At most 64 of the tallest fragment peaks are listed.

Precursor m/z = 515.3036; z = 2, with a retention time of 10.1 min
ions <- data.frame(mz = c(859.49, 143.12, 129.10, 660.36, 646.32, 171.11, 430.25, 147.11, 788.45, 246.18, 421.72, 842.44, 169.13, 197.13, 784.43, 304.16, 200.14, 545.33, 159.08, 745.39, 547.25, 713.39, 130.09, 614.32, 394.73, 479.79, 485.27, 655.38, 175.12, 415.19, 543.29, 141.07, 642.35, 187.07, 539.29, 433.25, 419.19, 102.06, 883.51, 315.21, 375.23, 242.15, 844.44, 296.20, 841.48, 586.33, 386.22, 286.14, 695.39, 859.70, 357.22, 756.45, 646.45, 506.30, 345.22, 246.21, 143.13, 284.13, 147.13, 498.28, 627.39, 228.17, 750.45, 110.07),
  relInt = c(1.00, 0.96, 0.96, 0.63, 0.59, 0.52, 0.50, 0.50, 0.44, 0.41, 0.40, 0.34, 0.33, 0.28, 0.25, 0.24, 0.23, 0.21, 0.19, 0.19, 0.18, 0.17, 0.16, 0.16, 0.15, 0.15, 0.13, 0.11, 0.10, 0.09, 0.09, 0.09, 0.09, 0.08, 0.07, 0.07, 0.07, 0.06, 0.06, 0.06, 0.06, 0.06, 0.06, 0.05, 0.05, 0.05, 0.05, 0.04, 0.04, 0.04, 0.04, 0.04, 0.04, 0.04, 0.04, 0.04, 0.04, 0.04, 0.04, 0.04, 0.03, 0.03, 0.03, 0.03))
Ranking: {"AVAKDGIEVK": 0.99}
PTMs: none | Chemical formula: C45H80N12O15 | Theoretical neutral mass: 1028.5866 Da | Precursor mass error: +5.9 ppm | Cleavages seen: 8 of 9 | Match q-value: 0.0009 | Measured neutral mass: 1028.593 Da | Termini: one end was not made by the enzyme | Order not fixed by the main ion series: G6-I7
Fragment ions:
  102.06 imm. E
  129.10 y1-H2O
  130.09 y1-NH3
  143.12 a2
  147.11 y1
  171.11 b2
  200.14 internal AK
  228.17 y2-H2O
  242.15 b3
  246.18 y2
  286.14 internal DGI
  357.22 y3-H2O
  375.23 y3
  386.22 y7-NH3^2+
  394.73 y7^2+
  430.25 y8^2+
  433.25 b9-H2O^2+
  479.79 y9^2+
  485.27 b5
  506.30 precursor-H2O^2+
  545.33 y5
  642.35 y6-H2O
  655.38 b7
  660.36 y6
  784.43 b8
  788.45 y7
  841.48 y8-H2O
  859.49 y8

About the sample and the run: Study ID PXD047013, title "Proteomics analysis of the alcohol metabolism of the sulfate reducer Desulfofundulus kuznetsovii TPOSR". The sample was prepared from Desulfofundulus sp. TPOSR. Sample conditions: strain: TPOSR (DSM 110707); genome: GCF_011393055.1; material: cells; treatment: methanol (20 mM) as electron donor; time: mid-exponential phase. Protein digestion was performed with trypsin. The instrument in this experiment was Orbitrap Exploris 480; ions were fragmented by HCD.